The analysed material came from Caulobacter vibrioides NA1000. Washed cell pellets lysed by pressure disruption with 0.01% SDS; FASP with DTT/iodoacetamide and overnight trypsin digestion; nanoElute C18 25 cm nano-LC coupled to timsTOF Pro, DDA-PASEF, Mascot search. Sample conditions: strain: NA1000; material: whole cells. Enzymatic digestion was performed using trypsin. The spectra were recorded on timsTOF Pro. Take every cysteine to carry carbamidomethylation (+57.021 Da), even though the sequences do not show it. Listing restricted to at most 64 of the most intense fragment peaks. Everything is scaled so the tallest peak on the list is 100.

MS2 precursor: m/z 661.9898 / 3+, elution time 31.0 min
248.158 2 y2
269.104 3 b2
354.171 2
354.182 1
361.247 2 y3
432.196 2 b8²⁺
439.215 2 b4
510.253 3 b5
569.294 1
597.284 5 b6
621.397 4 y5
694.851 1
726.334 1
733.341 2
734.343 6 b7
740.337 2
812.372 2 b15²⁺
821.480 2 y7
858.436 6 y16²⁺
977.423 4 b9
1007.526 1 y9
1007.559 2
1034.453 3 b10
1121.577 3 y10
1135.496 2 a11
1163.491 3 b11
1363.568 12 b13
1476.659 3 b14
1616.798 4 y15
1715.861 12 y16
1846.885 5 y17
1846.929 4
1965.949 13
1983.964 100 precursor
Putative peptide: HMVAASHENGEAELFLTK (99%)
Modified residues: none | Chemical formula: C86H134N24O28S | Calculated monoisotopic mass: 1982.9520 Da | Error: -2.2 ppm | Explained intensity: 87% | Source protein: FkbM methyltransferase family protein (CCNA_01165, A0A0H3C7G3) | Residues: 69-86 | Species: Caulobacter vibrioides | Measured neutral mass: 1982.948 Da | Order taken from the database: A12-E13, T17-K18